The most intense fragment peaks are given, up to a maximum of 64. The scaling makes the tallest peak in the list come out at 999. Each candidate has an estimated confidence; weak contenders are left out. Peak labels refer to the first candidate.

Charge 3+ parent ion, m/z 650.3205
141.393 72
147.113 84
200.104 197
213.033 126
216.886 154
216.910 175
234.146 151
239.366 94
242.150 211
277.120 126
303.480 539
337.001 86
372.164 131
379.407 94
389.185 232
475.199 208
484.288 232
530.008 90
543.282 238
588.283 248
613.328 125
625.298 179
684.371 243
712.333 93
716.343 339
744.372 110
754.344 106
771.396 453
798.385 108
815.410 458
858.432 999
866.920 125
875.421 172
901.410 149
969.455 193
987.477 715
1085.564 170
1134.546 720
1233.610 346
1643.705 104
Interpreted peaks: 147.113 -> y1, 200.104 -> b3, 234.146 -> y2, 242.150 -> LQ internal, 277.120 -> FE internal, 389.185 -> QM[+15.9949]L internal, 475.199 -> b5, 484.288 -> y4, 588.283 -> b6, 613.328 -> y5, 684.371 -> y6, 716.343 -> b7, 771.396 -> y7, 798.385 -> b8-NH3, 815.410 -> b8, 858.432 -> y8, 866.920 -> y15-NH3(2+), 875.421 -> y15(2+), 969.455 -> y9-H2O, 987.477 -> y9, 1134.546 -> y10, 1233.610 -> y11
Ranking:
1. AGAQM[+15.9949]LQVFESSAEHLSK (very strong)
Molecular formula: C83H133N23O29S; Mass error: +1.9 ppm; Matched intensity: 71%; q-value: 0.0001; Protein match: Uroporphyrinogen decarboxylase (Urod, Q9V595); Protein's organism: Drosophila melanogaster; Precursor neutral mass: 1947.940 Da

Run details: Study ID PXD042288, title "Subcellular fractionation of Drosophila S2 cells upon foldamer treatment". Sample species: Drosophila melanogaster. The sample: material: cultured cells; medium: Schneider's Drosophila medium; time: 48 h. The enzyme used for digestion was trypsin. Data were collected with HCD fragmentation on Q Exactive HF.